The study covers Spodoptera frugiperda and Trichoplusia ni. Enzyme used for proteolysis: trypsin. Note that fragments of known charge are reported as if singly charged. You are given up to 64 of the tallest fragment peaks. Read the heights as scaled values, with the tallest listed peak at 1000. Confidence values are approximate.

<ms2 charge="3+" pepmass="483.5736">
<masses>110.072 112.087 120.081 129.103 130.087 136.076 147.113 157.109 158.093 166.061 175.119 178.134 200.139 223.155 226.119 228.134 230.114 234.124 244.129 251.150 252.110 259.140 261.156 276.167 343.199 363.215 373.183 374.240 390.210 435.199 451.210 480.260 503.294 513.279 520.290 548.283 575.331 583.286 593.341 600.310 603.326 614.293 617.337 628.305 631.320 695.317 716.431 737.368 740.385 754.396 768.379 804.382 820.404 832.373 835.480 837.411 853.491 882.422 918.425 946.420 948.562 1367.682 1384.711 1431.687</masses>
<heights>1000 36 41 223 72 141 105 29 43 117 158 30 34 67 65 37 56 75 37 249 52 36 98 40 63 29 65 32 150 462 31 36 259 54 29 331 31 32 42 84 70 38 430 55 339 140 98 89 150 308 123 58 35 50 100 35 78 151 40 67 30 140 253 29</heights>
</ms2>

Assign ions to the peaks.
175.119 is y1 +R; 276.167 is y2 +T; 390.210 is y3 +N; 503.294 is y4 +I; 617.337 is y5 +N; 754.396 is y6 +H; 435.199 is b3 +RYD; 548.283 is b4 +L; 695.317 is b5 +M[Oxidation]; 832.373 is b6 +H; 946.420 is b7 +N; 157.109 is y1-H2O; 158.093 is y1-NH3; 259.140 is y2-NH3; 373.183 is y3-NH3; 600.310 is y5-NH3; 737.368 is y6-NH3; 631.320 is b5-CH4SO; 768.379 is b6-CH4SO; 882.422 is b7-CH4SO; 520.290 is a4; 804.382 is a6; 918.425 is a7; 200.139 is NI-CO internal; 228.134 is NI internal; 252.110 is HN internal; 110.072 is immonium H; 112.087 is immonium R-NH3; 136.076 is immonium Y

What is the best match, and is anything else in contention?
RYDLM[Oxidation]HNINTR
Confidence: confident

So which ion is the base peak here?
The ion immonium H gives the peak at m/z 110.072; it corresponds to the immonium ion of histidine.